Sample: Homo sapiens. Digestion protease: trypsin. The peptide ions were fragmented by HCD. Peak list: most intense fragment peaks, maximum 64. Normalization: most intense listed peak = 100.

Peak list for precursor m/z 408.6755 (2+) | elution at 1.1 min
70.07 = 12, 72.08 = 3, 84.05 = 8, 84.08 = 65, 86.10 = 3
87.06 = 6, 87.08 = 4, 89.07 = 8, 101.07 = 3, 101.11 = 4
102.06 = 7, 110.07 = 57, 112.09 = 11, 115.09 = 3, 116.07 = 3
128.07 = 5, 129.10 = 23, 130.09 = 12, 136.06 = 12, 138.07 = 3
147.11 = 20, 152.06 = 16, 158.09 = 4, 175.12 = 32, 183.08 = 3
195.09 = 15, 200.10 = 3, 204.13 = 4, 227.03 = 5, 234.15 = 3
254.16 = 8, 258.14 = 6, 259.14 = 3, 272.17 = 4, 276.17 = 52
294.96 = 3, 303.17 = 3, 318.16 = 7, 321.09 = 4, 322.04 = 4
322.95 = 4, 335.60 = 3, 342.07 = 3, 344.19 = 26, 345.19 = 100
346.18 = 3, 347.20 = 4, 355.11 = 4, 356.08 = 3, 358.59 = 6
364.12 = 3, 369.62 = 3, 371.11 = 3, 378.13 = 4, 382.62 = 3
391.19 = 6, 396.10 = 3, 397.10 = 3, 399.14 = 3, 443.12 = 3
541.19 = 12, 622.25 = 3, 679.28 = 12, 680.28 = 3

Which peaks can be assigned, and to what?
{"immonium H": 110.07, "y2": 276.17, "y1": 175.12, "b2": 195.09, "y6": 679.28, "b5": 541.19, "immonium R-17": 112.09, "y3": 391.19, "b3": 355.11, "y1-17": 158.09, "y2-17": 259.14, "y5": 622.25}

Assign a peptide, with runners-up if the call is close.
#1 HGC[Carbamidomethyl]ADTR (prob. 99%)